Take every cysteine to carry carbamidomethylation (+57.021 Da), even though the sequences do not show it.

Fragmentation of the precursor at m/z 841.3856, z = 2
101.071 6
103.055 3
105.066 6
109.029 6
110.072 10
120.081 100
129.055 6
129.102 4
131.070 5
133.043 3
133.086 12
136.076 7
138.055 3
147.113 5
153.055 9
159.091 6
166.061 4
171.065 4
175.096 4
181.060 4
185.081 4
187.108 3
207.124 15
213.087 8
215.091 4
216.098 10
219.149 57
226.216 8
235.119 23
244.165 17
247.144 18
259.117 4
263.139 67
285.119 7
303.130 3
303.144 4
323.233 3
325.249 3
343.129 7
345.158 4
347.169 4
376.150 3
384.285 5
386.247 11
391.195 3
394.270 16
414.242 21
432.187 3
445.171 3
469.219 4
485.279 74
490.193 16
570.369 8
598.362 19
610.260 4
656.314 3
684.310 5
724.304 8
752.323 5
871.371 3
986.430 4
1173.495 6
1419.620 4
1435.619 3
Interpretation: none found

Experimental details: Material from Rattus norvegicus was analysed. The sample: method: nanoLC-MS/MS, data-dependent acquisition, label-free. The protease here was trypsin.